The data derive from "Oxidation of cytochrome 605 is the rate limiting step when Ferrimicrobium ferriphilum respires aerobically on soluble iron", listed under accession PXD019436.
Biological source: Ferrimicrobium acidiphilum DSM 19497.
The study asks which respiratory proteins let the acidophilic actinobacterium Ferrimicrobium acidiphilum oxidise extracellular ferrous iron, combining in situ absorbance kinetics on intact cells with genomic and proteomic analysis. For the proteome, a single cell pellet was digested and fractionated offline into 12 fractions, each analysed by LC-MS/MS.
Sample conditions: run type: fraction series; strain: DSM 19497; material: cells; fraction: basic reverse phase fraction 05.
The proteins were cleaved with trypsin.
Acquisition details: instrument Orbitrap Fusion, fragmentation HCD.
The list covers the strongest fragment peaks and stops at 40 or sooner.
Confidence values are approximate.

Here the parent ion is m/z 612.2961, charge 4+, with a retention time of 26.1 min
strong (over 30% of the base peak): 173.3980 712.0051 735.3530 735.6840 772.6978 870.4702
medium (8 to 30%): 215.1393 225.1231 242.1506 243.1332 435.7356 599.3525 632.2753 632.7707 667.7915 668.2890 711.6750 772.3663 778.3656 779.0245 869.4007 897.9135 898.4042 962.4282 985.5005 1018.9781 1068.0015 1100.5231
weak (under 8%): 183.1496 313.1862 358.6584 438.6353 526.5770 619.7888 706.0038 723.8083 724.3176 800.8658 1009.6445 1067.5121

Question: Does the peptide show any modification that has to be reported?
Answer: Yes, it bears deamidation on Q6.

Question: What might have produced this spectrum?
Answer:
- IQAPIQ[Deamidated]GHYAEHDDPSSPEVVR: 95%

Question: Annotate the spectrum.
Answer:
ion	m/z
int(IQ[Deamidated]-28)	215.1393
b2-17	225.1231
b2	242.1506
int(IQ[Deamidated])	243.1332
b3	313.1862
y8(2+)	435.7356
y5	599.3525
y19(3+)	712.0051
y20(3+)	735.6840
y21(3+)	778.3656
y14(2+)	800.8658
y15(2+)	869.4007
y8	870.4702
y16(2+)	897.9135
y17(2+)	962.4282
y9	985.5005
y18(2+)	1018.9781
y19(2+)	1067.5121
y10	1100.5231

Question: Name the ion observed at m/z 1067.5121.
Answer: The ion at m/z 1067.5121 is y19(2+), corresponding to the last 19 residues (PIQGHYAEHDDPSSPEVVR), charge 2+.

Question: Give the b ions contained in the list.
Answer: b2 and b3.

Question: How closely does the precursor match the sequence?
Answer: The theoretical value, m/z 612.2963, yields a relative error of -0.3 ppm.

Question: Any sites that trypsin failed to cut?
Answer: No missed cleavages.